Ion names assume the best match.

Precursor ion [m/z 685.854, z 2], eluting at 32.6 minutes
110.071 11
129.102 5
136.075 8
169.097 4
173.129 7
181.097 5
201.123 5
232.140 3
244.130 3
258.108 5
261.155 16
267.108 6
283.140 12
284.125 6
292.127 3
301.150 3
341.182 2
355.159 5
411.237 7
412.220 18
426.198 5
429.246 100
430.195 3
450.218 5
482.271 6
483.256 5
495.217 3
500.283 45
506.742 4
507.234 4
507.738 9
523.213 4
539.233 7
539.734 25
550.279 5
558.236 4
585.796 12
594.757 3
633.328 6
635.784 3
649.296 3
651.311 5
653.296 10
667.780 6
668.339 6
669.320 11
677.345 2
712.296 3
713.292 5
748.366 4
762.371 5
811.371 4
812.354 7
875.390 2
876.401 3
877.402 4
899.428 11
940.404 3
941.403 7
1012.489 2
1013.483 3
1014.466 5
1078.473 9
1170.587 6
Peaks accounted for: 232.140 -> y2, 633.328 -> y6, 762.371 -> y7, 899.428 -> y8, 450.218 -> y8++, 550.279 -> y10++, 1170.587 -> y11, 585.796 -> y11++, 201.123 -> b2, 341.182 -> b4-H2O, 173.129 -> a2, 677.345 -> precursor-NH3++, 110.071 -> imm(H)
Top candidate: TVASLHEGSKEGR
Est. probability: 0.99
Modified residues: none
Share of listed intensity explained: 15%
Bond coverage: 6 of 12
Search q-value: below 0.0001
Neutral mass: 1369.693 Da
Stretches of unproven order: T1-V2, S4-L5, G8-E11, G12-R13

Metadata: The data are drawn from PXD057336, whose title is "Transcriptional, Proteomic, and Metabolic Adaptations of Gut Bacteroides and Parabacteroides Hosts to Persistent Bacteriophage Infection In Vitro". Cleavage enzyme: trypsin. Setup: Orbitrap Exploris 480, HCD.